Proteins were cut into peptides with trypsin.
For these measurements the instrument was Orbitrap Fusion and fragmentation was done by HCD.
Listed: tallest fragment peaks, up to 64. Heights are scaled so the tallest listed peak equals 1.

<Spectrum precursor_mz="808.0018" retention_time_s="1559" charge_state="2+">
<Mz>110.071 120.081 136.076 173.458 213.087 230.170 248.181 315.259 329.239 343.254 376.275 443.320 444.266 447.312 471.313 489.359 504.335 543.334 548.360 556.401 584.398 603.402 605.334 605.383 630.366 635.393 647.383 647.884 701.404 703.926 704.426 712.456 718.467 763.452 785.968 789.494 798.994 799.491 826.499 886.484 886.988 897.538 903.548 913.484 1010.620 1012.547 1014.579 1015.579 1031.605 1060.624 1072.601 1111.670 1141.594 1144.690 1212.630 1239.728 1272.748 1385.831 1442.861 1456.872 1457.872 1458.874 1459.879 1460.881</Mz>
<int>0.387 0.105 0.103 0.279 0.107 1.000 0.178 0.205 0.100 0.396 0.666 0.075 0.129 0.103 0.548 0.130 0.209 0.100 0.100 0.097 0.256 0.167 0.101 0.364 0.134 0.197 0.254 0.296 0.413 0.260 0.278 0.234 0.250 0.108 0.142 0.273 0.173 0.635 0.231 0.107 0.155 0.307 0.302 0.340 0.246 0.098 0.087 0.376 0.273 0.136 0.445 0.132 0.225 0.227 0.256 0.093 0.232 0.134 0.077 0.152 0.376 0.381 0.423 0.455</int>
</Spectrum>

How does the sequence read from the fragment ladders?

The neutral mass is 1613.989 Da for the 2+ precursor at m/z 808.0018.

y series from the C-terminal end, starting value H2O + H+ (19.018):
y1 376.275: +357.257 = K(+229.16)
y2 504.335: +128.060 = Q
y3 605.383: +101.048 = T
y4 718.467: +113.084 = L/I
y6 903.548: +185.081 = possibly A + N, or G + Q (order not shown)
y7 1031.605: +128.057 = Q
y8 1144.690: +113.085 = L/I
y9 1272.748: +128.058 = Q
Step from the last y ion to MH+: 342.25 = L/I with the terminal +229.16

b-ion ladder, read starting at the N-terminus, from a single proton (1.007):
b1 343.254: +342.247 = L/I with the terminal +229.16
b2 471.313: +128.059 = Q
b3 584.398: +113.085 = L/I
b4 712.456: +128.058 = Q
b5 826.499: +114.043 = N
b6 897.538: +71.039 = A
b7 1010.620: +113.082 = L/I
b8 1111.670: +101.050 = T
b9 1239.728: +128.058 = Q
How far from the last b ion to MH+ minus water? 357.26 = K(+229.16)

The spectrum matches (+229.16)-LQLQNALTQK(+229.16), whose calculated mass is 1613.987 Da. The ladders do not distinguish L from I.

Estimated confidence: 0.99
Peak annotations:
376.275  y1
504.335  y2
605.383  y3
718.467  y4
903.548  y6
1031.605  y7
1144.690  y8
1272.748  y9
343.254  b1
471.313  b2
584.398  b3
712.456  b4
826.499  b5
897.538  b6
1010.620  b7
1111.670  b8
1239.728  b9
1014.579  y7-17
315.259  a1
443.320  a2
556.401  a3
798.994  precursor-18^2+
799.491  precursor-17^2+
230.170  cleaved tag